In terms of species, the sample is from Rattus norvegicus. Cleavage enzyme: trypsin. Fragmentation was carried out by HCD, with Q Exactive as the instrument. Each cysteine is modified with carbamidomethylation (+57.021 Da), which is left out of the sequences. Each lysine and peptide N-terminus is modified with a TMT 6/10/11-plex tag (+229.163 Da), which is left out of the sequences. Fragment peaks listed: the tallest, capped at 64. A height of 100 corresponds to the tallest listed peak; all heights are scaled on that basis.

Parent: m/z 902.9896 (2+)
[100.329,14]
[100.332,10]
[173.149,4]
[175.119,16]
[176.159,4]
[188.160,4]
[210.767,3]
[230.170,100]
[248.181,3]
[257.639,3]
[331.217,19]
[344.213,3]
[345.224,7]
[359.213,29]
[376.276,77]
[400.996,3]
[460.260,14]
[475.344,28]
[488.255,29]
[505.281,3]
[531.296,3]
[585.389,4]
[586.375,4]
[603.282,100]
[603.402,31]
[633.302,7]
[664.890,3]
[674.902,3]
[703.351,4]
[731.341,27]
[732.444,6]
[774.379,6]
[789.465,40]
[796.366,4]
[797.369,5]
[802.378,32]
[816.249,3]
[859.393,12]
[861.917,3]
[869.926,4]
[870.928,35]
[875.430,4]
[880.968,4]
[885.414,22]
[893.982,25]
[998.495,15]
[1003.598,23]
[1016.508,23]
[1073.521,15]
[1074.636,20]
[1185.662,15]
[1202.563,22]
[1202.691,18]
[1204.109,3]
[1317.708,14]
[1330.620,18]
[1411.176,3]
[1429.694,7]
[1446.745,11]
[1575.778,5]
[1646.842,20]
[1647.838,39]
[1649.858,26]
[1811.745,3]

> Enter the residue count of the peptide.
12 residues long.

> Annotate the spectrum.
376.28 y1+
475.34 y2+
603.40 y3+
732.44 y4+
789.47 y5+
1003.60 y7+
1074.64 y8+
1202.69 y9+
1317.71 y10+
359.21 b1+
488.26 b2+
603.28 b3+
731.34 b4+
802.38 b5+
1016.51 b7+
1073.52 b8+
1202.56 b9+
1330.62 b10+
1429.69 b11+
585.39 y3-H2O+
586.38 y3-NH3+
1185.66 y9-NH3+
885.41 b6-H2O+
998.50 b7-H2O+
331.22 a1+
460.26 a2+
774.38 a5+
893.98 prec-H2O++
230.17 whole tag

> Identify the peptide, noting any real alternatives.
EEDQATLGEQVK
How sure: confident